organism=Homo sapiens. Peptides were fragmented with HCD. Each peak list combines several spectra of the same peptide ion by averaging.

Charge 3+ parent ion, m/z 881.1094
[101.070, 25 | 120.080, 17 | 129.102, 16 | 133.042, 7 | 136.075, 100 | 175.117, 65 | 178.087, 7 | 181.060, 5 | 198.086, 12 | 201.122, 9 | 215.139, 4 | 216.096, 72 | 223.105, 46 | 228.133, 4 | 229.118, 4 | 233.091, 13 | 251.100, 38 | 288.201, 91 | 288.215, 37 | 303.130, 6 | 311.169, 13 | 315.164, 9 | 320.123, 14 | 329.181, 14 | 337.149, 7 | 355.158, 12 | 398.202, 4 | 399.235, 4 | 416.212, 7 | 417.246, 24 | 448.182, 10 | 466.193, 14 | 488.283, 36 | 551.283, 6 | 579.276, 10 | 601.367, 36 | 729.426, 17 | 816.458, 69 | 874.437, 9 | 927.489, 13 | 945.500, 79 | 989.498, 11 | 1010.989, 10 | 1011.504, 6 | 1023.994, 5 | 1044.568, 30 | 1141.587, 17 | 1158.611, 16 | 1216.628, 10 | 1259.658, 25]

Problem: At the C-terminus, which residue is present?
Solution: It is arginine (R).

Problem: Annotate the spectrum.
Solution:
  175.117 y1
  288.201 y2
  417.246 y3
  488.283 y4
  601.367 y5
  729.426 y6
  816.458 y7
  945.500 y8
  1044.568 y9
  1158.611 y10
  1259.658 y11
  251.100 b2
  466.193 b4
  579.276 b5
  399.235 y3-H2O
  927.489 y8-H2O
  1141.587 y10-NH3
  233.091 b2-H2O
  320.123 b3-H2O
  448.182 b4-H2O
  223.105 a2
  551.283 a5
  198.086 int(SQ-H2O)
  201.122 int(LS)
  215.139 int(IT)
  216.096 int(SQ)
  229.118 int(VE)
  303.130 int(SSQ)
  311.169 int(SQL-H2O)
  315.164 int(TNV)
  329.181 int(SQL)
  416.212 int(SSQL)
  101.070 imm(Q)
  136.075 imm(Y)

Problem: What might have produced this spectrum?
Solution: YSSQLSQM(ox)QSLITNVESQLAEIR
Reliability: confident

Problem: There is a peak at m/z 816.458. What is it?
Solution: The peak at m/z 816.458 is y7: the last 7 residues (SQLAEIR), charge 1+.